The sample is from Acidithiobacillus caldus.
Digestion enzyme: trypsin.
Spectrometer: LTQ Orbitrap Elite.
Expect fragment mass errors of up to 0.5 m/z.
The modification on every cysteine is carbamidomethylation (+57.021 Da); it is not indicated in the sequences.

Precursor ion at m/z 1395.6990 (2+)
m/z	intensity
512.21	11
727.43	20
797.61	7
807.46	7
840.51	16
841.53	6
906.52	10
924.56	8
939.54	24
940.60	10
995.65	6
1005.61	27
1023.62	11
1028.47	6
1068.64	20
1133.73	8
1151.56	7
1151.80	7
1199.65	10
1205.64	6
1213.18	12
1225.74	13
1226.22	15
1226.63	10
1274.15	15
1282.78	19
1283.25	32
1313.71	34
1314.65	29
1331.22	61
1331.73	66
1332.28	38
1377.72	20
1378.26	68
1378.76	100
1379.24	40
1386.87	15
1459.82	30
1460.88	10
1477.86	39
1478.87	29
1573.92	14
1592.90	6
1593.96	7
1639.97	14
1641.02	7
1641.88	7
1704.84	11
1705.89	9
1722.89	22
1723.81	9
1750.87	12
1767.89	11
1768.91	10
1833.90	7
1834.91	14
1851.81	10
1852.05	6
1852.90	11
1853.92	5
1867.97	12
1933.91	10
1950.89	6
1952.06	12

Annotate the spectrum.
y4: 512.21
y6: 727.43
a7: 797.61
b7-H2O: 807.46
y7: 840.51
y7+i: 841.53
b8-H2O: 906.52
b8: 924.56
y8: 939.54
y8+i: 940.60
a9: 995.65
b9-H2O: 1005.61
b9: 1023.62
y9: 1068.64
b10-H2O: 1133.73
b10: 1151.80
y10: 1199.65
y21^2: 1225.74
y22^2: 1282.78
y11: 1313.71
y11+i: 1314.65
y23^2: 1331.22
b12: 1378.76
p-H2O^2: 1386.87
b13-H2O: 1459.82
b13-H2O+i: 1460.88
b13: 1477.86
b13+i: 1478.87
b14-H2O: 1573.92
y14: 1639.97
y14+i: 1641.02
b15-H2O: 1704.84
b15: 1722.89
b15+i: 1723.81
y15-NH3: 1750.87
y15: 1767.89
y15+i: 1768.91
b16-H2O: 1833.90
b16-NH3: 1834.91
b16: 1852.05

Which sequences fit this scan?
#1 EPNAREQVVQNLVNMEVLSQYAMK, near certain